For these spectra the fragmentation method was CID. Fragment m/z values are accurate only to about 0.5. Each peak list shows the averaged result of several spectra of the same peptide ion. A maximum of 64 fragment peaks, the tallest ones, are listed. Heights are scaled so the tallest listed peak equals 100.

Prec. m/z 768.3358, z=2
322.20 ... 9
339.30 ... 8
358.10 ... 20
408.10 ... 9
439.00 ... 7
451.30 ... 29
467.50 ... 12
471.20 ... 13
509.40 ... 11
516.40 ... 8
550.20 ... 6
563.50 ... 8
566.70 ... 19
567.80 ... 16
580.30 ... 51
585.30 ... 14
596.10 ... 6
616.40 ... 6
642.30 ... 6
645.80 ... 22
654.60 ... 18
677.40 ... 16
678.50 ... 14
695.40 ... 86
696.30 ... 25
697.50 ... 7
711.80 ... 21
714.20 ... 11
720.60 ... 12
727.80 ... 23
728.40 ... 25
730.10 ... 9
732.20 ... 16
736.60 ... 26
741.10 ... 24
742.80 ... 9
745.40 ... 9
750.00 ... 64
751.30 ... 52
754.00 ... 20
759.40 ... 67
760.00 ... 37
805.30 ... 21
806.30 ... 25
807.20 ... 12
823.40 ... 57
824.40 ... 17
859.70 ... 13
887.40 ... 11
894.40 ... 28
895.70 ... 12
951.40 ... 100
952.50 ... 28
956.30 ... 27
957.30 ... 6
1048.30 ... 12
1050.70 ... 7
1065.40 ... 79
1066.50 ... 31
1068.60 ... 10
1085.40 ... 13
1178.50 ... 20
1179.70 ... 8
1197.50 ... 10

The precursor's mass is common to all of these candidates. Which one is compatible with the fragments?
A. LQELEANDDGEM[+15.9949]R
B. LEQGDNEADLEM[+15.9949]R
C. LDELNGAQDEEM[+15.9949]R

Option: C; peptide: LDELNGAQDEEM[+15.9949]R.

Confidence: 99%
Identified fragments: 322.20 [y2]; 358.10 [b3]; 451.30 [y3]; 471.20 [b4]; 580.30 [y4]; 585.30 [b5]; 642.30 [b6]; 654.60 [y11 2+]; 695.40 [y5]; 696.30 [y5 iso1]; 711.80 [y12 2+]; 759.40 [precursor-H2O 2+]; 805.30 [y6-H2O]; 806.30 [y6-NH3]; 807.20 [y6-NH3 iso1]; 823.40 [y6]; 894.40 [y7]; 951.40 [y8]; 952.50 [y8 iso1]; 1065.40 [y9]; 1066.50 [y9 iso1]; 1085.40 [b10]; 1178.50 [y10]; 1179.70 [y10 iso1]; 1197.50 [b11-NH3]